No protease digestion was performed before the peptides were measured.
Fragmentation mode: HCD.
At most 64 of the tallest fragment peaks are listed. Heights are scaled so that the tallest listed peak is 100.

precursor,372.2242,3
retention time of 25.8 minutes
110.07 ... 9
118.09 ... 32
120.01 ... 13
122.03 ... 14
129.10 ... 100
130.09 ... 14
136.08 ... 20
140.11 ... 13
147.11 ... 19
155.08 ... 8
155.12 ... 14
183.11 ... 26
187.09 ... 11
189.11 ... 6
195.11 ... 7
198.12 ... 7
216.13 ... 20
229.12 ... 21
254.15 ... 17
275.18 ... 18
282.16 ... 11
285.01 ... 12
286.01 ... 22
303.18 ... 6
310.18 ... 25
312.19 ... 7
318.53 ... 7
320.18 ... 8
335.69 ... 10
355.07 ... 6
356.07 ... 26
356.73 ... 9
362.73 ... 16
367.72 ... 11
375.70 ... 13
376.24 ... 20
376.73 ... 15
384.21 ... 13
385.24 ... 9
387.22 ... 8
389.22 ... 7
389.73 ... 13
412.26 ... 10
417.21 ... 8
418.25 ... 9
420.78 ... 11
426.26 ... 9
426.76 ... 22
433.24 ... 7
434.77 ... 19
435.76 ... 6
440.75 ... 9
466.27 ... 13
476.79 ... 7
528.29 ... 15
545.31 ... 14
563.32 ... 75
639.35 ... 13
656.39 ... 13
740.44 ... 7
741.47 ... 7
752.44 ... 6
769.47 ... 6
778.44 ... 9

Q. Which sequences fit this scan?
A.
1. KNREKIVEV (99%)

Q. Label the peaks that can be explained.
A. 118.09 y1; 229.12 y2-H2O; 320.18 b5-NH3 2+; 376.24 b6-H2O 2+; 385.24 b6 2+; 426.26 b7-NH3 2+; 434.77 b7 2+; 528.29 b4; 639.35 b5-NH3; 656.39 b5; 752.44 b6-NH3; 769.47 b6